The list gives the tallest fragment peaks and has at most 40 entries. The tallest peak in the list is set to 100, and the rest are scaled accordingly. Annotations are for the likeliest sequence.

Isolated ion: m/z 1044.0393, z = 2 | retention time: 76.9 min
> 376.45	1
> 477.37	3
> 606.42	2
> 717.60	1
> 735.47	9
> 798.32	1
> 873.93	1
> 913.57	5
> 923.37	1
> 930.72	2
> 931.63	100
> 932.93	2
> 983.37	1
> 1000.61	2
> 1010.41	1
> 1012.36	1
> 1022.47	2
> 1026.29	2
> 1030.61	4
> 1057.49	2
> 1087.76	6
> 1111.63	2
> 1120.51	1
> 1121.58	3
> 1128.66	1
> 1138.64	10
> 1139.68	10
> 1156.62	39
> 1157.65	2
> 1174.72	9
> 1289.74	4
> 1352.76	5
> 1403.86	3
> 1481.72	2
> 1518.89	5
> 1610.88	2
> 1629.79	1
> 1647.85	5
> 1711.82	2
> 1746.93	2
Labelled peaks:
y2 477.37
y3 606.42
y4 735.47
y6 931.63
b10 1000.61
y7 1030.61
b11 1057.49
y8 1087.76
b12-H2O 1138.64
b12 1156.62
y9 1174.72
y10 1289.74
b14 1352.76
y11 1403.86
y12 1518.89
b16 1610.88
y13 1647.85
Shortlist:
1. GALVVEDNDSGVPVEETK[TMT6plex]	secure
Modified residues: a TMT 6/10/11-plex tag on K18
Molecular formula: C86[13C]4H148N21[15N]O34
Monoisotopic mass: 2086.0633 Da
Intensity explained: 81%
Backbone bonds with an ion: 11 of 17
Protein: Pseudouridylate synthase 7 homolog (PUS7, Q96PZ0)
Measured neutral mass: 2086.064 Da

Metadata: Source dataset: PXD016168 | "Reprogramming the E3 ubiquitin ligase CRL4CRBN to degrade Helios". The sample is from Homo sapiens. The sample: run type: fraction series; strain: Jurkat; material: cells; health: T-cell acute lymphoblastic leukemia cell line; time: 4 hours; tmt channels: vehicle (DMSO) x3, ALV1 1 µM, ALV2 1 µM; fraction: 21. Proteolytic enzyme: trypsin. The instrument was Orbitrap Fusion Lumos, and the fragmentation method was CID. Fragment tolerance: 0.5 m/z.